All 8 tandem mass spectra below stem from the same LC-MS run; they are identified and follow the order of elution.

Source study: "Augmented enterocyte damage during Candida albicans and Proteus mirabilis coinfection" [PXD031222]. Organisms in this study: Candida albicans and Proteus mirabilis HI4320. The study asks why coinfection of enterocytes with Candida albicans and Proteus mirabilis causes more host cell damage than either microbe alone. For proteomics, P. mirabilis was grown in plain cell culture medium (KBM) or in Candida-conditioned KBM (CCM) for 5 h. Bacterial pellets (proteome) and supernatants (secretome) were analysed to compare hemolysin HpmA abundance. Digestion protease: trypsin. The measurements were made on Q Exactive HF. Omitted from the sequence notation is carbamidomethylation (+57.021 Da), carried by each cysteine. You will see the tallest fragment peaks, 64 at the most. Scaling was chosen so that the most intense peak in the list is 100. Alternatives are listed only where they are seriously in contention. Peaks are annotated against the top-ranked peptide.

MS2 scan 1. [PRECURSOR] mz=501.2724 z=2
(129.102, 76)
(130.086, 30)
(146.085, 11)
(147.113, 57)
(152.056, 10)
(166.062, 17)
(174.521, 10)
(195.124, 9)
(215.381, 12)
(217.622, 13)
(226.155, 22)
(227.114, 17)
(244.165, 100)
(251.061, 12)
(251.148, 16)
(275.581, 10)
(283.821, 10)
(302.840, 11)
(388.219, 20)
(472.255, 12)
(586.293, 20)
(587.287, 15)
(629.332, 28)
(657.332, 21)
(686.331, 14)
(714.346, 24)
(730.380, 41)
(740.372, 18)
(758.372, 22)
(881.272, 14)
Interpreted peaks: {"y2": 244.165, "y1-H2O": 129.102, "y1": 147.113, "a7": 730.380, "y1-NH3": 130.086, "a6": 629.332, "y2-H2O": 226.155, "b7": 758.372, "b6": 657.332, "b5": 586.293, "b7-H2O": 740.372, "b2-NH3": 227.114, "b4": 472.255}
Rank 1: SRVENATPK - very high, 99%
Cleavages seen: 5 of 8

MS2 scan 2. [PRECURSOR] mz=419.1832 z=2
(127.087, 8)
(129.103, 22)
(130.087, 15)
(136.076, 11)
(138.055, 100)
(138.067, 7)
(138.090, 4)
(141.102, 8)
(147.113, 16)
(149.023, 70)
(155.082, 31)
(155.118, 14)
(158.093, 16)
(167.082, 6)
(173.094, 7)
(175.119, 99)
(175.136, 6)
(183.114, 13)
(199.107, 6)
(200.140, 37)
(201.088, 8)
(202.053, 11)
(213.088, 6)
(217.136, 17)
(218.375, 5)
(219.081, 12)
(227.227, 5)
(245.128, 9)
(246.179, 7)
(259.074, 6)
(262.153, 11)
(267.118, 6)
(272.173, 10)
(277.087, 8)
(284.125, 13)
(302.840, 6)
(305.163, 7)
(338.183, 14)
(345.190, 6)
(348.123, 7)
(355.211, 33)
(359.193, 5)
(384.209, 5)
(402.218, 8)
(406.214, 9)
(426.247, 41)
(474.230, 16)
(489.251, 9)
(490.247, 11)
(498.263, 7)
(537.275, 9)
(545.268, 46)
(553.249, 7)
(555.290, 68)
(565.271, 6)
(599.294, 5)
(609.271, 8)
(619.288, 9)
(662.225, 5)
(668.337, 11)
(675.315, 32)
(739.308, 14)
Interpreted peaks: {"y1": 175.119, "y5-CH4SO": 555.290, "y4-CH4SO": 426.247, "y3-CH4SO": 355.211, "b2-CH4SO": 155.082, "y1-NH3": 158.093, "b3-CH4SO": 284.125, "b2": 219.081, "y4": 490.247, "y5": 619.288, "b3": 348.123}
Rank 1: AM[+15.9949]EAPM[+15.9949]R - high, 90%
Cleavages seen: 3 of 6

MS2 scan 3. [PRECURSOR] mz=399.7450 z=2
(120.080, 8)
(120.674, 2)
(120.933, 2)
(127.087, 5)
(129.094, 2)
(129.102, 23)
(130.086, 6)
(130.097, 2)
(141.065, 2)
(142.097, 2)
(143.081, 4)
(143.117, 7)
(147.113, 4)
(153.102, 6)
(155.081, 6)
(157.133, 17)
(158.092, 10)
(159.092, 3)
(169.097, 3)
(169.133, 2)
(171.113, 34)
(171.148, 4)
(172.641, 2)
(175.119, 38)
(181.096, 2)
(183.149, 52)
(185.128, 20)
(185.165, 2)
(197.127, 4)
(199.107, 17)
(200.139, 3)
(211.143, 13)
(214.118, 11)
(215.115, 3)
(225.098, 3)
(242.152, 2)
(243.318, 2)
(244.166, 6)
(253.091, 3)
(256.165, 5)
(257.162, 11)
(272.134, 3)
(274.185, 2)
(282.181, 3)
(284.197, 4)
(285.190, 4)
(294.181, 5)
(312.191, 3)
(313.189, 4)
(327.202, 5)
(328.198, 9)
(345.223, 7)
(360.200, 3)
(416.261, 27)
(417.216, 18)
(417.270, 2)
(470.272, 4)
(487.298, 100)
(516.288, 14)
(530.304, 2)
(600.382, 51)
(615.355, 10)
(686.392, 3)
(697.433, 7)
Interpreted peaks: {"y5": 487.298, "int. PI-CO": 183.149, "y6": 600.382, "y1": 175.119, "a2": 171.113, "y4": 416.261, "int. IA": 185.128, "int. IA-CO": 157.133, "b2": 199.107, "int. PI": 211.143, "y2-NH3": 257.162, "int. AAA": 214.118, "y1-NH3": 158.092, "y3-NH3": 328.198, "y7": 697.433, "y3": 345.223, "int. IAA": 256.165, "b3-H2O": 294.181, "int. IAAA": 327.202, "y5-NH3": 470.272, "int. AAAV": 313.189, "a3": 284.197, "int. AA": 143.081, "int. PIA": 282.181, "b3": 312.191, "y2": 274.185, "int. AAV": 242.152, "b2-H2O": 181.096}
Rank 1: TPIAAAVR - very high, 99%
Cleavages seen: 7 of 7

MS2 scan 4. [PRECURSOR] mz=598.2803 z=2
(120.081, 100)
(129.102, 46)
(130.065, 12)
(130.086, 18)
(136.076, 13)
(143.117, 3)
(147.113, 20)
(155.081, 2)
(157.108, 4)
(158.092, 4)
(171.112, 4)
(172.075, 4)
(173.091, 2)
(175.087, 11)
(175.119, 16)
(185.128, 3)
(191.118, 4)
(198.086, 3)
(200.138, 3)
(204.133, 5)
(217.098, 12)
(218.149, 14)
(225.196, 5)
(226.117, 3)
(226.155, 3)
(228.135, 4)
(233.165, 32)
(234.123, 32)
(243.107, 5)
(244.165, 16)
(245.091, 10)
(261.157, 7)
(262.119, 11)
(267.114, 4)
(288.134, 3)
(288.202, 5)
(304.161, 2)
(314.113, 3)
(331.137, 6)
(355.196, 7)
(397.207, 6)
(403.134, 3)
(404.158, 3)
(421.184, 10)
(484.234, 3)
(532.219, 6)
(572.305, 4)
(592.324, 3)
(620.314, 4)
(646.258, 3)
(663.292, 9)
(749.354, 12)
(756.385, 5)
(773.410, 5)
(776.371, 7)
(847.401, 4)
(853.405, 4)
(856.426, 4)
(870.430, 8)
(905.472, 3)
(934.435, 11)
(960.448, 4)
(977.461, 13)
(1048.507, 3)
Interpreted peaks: {"imm. F": 120.081, "y1-H2O": 129.102, "a2": 234.123, "y1": 147.113, "y1-NH3": 130.086, "b2": 262.119, "y8": 934.435, "b2-NH3": 245.091, "y3": 421.184, "y5": 663.292, "y6": 776.371, "y2": 261.157, "b3-H2O": 331.137, "y4-NH3": 532.219, "int. NQ": 243.107, "y7": 847.401, "int. LN": 228.135, "y5-NH3": 646.258, "int. AL": 185.128, "y3-NH3": 404.158, "int. LN-CO": 200.138}
Rank 1: NFSALNQCNK - very high, 99%
Cleavages seen: 7 of 9

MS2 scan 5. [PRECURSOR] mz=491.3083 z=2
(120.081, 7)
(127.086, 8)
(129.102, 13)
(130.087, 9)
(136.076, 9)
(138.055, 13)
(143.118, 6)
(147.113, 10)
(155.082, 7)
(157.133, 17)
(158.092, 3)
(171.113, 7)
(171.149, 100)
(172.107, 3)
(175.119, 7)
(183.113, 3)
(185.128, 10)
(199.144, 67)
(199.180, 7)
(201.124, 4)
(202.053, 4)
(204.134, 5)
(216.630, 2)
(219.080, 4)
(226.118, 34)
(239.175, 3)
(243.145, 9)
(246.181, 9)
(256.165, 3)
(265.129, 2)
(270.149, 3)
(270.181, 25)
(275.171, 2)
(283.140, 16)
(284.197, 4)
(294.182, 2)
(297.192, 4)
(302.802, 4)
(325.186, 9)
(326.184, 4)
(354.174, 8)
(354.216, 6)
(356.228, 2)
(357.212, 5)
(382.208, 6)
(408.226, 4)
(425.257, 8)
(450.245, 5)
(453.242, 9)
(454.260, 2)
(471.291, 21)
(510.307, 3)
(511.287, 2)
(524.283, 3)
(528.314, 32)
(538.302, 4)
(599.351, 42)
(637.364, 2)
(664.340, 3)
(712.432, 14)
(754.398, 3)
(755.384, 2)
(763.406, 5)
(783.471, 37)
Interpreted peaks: {"a2": 171.149, "b2": 199.144, "y6": 599.351, "y8": 783.471, "int. PQ": 226.118, "y5": 528.314, "b3": 270.181, "y4": 471.291, "int. AL-CO": 157.133, "int. GPQ": 283.140, "y7": 712.432, "y1-H2O": 129.102, "y1": 147.113, "int. AL": 185.128, "y2": 246.181, "int. PQV": 325.186, "y1-NH3": 130.087, "int. GP-CO": 127.086, "int. GP": 155.082, "int. VA": 171.113, "int. GPQV": 382.208, "int. VA-CO": 143.118, "y3-NH3": 357.212, "int. VAL": 284.197, "int. ALA": 256.165, "y5-NH3": 511.287, "y3-H2O": 356.228}
Rank 1: VVALAGPQVK - very high, 99%
Cleavages seen: 7 of 9

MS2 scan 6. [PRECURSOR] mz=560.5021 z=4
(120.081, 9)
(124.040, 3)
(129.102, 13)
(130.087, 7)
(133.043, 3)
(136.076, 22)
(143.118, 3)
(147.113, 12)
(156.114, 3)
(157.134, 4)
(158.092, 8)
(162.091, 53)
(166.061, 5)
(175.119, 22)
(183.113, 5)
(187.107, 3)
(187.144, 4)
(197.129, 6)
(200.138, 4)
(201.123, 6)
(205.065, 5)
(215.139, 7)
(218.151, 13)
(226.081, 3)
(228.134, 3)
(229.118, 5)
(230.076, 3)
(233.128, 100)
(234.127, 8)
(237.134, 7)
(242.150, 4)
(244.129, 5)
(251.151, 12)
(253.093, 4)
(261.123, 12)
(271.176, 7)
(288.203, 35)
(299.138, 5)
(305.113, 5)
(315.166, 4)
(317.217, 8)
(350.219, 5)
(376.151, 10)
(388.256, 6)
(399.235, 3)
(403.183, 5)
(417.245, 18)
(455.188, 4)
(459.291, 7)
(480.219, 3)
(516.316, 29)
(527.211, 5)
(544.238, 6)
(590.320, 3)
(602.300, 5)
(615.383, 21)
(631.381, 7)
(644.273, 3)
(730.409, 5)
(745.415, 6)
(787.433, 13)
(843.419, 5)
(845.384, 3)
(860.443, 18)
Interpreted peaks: {"y2": 288.203, "y4": 516.316, "y1": 175.119, "y5": 615.383, "y3": 417.245, "y7": 787.433, "b2": 251.151, "y1-NH3": 158.092, "y2-NH3": 271.176, "b3": 350.219, "b5": 602.300, "y6": 730.409, "y3-H2O": 399.235, "b7": 845.384, "b8++": 480.219, "imm. C(cam)": 133.043}
Rank 1: LHVHDENNECGM[+15.9949]GDVVEIR - very high, 99%
Cleavages seen: 12 of 18

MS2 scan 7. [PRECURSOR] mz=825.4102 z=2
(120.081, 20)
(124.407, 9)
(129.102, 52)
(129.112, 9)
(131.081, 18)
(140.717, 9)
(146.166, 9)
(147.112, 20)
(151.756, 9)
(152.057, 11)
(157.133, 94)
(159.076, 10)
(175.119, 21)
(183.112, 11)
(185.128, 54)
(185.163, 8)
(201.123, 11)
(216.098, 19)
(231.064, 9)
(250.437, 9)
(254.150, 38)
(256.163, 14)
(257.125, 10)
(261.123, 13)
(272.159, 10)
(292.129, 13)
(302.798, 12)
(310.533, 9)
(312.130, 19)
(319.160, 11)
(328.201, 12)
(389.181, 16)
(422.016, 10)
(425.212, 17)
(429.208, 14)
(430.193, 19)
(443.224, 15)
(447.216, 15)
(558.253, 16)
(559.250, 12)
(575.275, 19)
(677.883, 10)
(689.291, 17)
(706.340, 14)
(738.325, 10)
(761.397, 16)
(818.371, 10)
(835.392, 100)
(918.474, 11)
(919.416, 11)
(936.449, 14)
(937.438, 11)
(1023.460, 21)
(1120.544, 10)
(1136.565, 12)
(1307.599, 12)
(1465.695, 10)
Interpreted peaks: {"y7": 835.392, "a2": 157.133, "b2": 185.128, "y1-H2O": 129.102, "b3-H2O": 254.150, "y9": 1023.460, "y1": 147.112, "y5": 575.275, "int. SAG": 216.098, "y4-NH3": 430.193, "int. SA-CO": 131.081, "int. PYQQGD": 689.291, "y5-NH3": 558.253, "int. PYQ": 389.181, "y4": 447.216, "y4-H2O": 429.208, "y8": 936.449, "int. PY": 261.123, "int. YQ": 292.129, "y10": 1136.565, "y13": 1307.599, "y3": 319.160, "int. IS": 201.123, "y8-NH3": 919.416, "int. IS-H2O": 183.112, "y7-NH3": 818.371, "int. SA": 159.076, "y15": 1465.695, "int. QQ": 257.125, "b3": 272.159}
Rank 1: AISAGGGLSTPYQQGDK - very high, 99%
Cleavages seen: 11 of 16

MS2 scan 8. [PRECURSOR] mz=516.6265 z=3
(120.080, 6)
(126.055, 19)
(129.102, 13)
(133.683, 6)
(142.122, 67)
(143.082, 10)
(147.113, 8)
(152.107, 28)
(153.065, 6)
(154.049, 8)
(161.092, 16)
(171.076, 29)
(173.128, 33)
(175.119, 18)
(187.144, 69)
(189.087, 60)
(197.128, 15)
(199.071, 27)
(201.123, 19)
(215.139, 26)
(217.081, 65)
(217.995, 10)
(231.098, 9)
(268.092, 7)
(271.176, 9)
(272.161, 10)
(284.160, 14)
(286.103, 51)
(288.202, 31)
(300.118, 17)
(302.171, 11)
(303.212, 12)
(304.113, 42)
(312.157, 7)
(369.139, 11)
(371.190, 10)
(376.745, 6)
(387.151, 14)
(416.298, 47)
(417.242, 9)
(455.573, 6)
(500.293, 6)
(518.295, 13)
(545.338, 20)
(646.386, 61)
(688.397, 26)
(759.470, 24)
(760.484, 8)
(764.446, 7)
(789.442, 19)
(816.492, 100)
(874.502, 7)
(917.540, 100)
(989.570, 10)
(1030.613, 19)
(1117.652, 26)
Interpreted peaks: {"y7": 816.492, "y8": 917.540, "a2": 187.144, "int. SE": 217.081, "y5": 646.386, "int. TS": 189.087, "int. SES-H2O": 286.103, "y3": 416.298, "int. SES": 304.113, "int. SL-CO": 173.128, "int. TS-H2O": 171.076, "int. SE-H2O": 199.071, "b2": 215.139, "y10": 1117.652, "y6": 759.470, "y4": 545.338, "y9": 1030.613, "int. SL": 201.123, "int. TS-CO": 161.092, "b2-H2O": 197.128, "b3-H2O": 284.160, "y1-H2O": 129.102, "y2": 303.212, "b3": 302.171, "int. LTG": 272.161, "int. TE": 231.098, "y1": 147.113}
Rank 1: ITSESLTGLTELRK - very high, 99%
Cleavages seen: 12 of 13